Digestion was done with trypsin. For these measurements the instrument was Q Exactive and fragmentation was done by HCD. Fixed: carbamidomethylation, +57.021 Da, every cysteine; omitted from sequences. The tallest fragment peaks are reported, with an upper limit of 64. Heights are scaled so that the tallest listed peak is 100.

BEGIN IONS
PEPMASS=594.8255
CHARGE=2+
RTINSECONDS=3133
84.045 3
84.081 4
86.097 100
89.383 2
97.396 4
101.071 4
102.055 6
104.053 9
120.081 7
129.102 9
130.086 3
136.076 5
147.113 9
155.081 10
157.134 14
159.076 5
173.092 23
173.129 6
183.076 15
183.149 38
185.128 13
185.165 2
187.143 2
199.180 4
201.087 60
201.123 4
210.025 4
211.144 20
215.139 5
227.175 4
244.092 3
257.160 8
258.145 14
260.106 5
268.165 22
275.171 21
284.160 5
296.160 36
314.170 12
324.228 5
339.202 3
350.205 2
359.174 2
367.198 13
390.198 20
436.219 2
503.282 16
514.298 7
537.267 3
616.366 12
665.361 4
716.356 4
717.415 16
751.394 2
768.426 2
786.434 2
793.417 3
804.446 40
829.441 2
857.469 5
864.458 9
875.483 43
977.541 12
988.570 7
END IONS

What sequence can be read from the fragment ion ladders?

The precursor ion (m/z 594.8255, charge 2+) has a neutral mass of 1187.636 Da.

For the y series, read from the C-terminus and start from water plus a proton (19.018):
y1 147.113: +128.095 = K
y2 275.171: +128.058 = Q
y3 390.198: +115.027 = D
y4 503.282: +113.084 = L/I
y5 616.366: +113.084 = L/I
y6 717.415: +101.049 = T
y7 804.446: +87.031 = S
y8 875.483: +71.037 = A
y9 988.570: +113.087 = L/I
Spacing between the final y ion and MH+: 200.07 = a gap that may be A + E (this step gives no order)

Start at 1.007 (a proton) and follow the b series from the N-terminus:
b2 201.087: +200.080 = a gap that may be A + E (this step gives no order)
b3 314.170: +113.083 = L/I

The steps fix [gap 200.080]LASTLLDQK, where a mass stands for residues that they leave open. I and L are not distinguished.

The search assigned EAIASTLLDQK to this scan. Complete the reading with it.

The gap of 200.080 is EA, calculated 200.080.
Peptide mass: 1187.640 Da (calculated).

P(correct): 99%
Explained peaks: [(86.10, "imm L/I"), (201.09, "b2+"), (875.48, "y8+"), (804.45, "y7+"), (296.16, "b3-H2O+"), (173.09, "a2+"), (275.17, "y2+"), (390.20, "y3+"), (503.28, "y4+"), (717.42, "y6+"), (183.08, "b2-H2O+"), (258.15, "y2-NH3+"), (157.13, "internal-AI-CO"), (367.20, "b4-H2O+"), (185.13, "internal-AI"), (616.37, "y5+"), (314.17, "b3+"), (147.11, "y1+"), (129.10, "y1-H2O+"), (257.16, "y2-H2O+"), (988.57, "y9+"), (102.06, "a1+"), (159.08, "internal-AS"), (215.14, "internal-TL"), (857.47, "y8-H2O+"), (227.18, "internal-LL"), (101.07, "imm Q"), (199.18, "internal-LL-CO"), (84.08, "imm K-NH3"), (244.09, "internal-DQ"), (84.05, "imm E-H2O"), (130.09, "y1-NH3+"), (350.21, "y6-H2O++"), (187.14, "internal-TL-CO"), (786.43, "y7-H2O+")]